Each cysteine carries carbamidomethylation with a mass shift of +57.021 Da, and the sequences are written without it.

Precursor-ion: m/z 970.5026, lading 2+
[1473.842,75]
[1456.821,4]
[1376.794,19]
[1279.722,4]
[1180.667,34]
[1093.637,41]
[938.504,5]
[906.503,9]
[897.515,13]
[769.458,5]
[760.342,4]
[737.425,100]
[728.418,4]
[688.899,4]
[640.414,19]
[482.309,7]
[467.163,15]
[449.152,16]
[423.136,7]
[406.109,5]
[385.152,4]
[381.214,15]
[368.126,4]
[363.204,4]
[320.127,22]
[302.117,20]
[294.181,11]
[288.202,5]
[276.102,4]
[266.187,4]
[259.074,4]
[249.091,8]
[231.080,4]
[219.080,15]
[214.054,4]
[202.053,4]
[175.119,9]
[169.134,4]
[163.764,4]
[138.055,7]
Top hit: AM[+15.9949]TM[+15.9949]PPVSPVGAEGPVVLR 99%
Modifications: oxidation on M2 and oxidation on M4 | Explained intensity: 85% | Species: Homo sapiens | Precursor neutral mass: 1938.991 Da
Identified fragments: 175.119 (y_1); 288.202 (y_2); 640.414 (y_6); 769.458 (y_7); 897.515 (y_9); 1093.637 (y_11); 1180.667 (y_12); 1376.794 (y_14); 688.899 (y_14²⁺); 1473.842 (y_15); 737.425 (y_15²⁺); 219.080 (b_2); 320.127 (b_3); 467.163 (b_4); 760.342 (b_7); 1456.821 (y_15-NH3); 728.418 (y_15-H2O²⁺); 302.117 (b_3-H2O); 449.152 (b_4-H2O); 938.504 (precursor-CH4SO²⁺); 231.080 (internal M[+15.9949]T-H2O); 249.091 (internal M[+15.9949]T); 294.181 (internal PPV); 381.214 (internal PPVS)

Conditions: Taxon: Homo sapiens. Sample details: strain: VCaP; material: prostate cancer cell line. Proteins were subjected to digestion with trypsin. Instrument: Q Exactive Plus, HCD.